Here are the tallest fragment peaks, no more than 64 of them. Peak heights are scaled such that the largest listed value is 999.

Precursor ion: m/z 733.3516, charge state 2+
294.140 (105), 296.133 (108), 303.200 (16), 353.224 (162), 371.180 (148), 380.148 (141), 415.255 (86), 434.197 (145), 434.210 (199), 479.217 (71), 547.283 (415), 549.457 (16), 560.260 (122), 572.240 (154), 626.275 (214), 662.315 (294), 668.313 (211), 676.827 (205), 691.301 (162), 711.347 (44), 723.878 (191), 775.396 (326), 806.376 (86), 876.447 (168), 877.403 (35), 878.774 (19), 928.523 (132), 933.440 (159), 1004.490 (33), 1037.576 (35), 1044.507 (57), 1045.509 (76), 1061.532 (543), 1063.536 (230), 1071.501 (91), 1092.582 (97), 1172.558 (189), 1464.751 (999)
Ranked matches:
#1 [Acetyl]-AYQGQTLDISGDR	confident
Elemental formula: C61H96N18O24 | Precursor error: +2.8 ppm | Intensity explained: 45% | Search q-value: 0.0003 | Precursor neutral mass: 1464.689 Da
Annotation: 434.197 y4 | 547.283 y5 | 572.240 b5-H2O | 662.315 y6 | 668.313 y12-NH3^2 | 676.827 y12^2 | 691.301 b6 | 775.396 y7 | 876.447 y8 | 1004.490 y9 | 1044.507 y10-NH3 | 1061.532 y10 | 1172.558 y11-NH3

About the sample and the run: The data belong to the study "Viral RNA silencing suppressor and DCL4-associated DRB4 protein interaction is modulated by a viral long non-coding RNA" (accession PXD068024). The biological source of the sample is Nicotiana benthamiana. The sample: material: leaf; treatment: TurboID-EYFP-p14 (bait); extract: streptavidin enrichment of biotinylated proteins; dose: 200 µM biotin; time: 40 h post-infiltration plus 6 h biotin; method: timsTOF Pro 2, DDA. Proteins were proteolysed with trypsin.